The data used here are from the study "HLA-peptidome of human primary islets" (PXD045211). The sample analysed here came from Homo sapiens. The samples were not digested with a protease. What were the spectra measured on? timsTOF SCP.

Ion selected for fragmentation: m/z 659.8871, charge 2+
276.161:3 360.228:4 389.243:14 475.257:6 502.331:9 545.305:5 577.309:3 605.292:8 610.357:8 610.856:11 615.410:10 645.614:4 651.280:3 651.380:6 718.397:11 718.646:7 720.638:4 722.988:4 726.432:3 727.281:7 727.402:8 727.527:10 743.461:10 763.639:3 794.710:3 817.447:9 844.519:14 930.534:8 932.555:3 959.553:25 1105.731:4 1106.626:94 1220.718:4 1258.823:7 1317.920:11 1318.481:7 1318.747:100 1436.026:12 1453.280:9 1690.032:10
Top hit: VLFDTQLIIEK - 0.99
Modifications: none | Error: +4.0 ppm | Bond coverage: 9 of 10 | Protein: Bax inhibitor 1 (TMBIM6, P55061) | Position in protein: 185-195 | Residues whose order the peaks leave open: E10-K11
Labelled peaks: 276.161 [y2] | 360.228 [b3] | 389.243 [y3] | 475.257 [b4] | 502.331 [y4] | 545.305 [y9-NH3++] | 610.357 [y10++] | 610.856 [y10++ isotope] | 615.410 [y5] | 651.380 [precursor-NH3++] | 726.432 [y6-NH3] | 743.461 [y6] | 817.447 [b7] | 844.519 [y7] | 930.534 [b8] | 959.553 [y8] | 1106.626 [y9]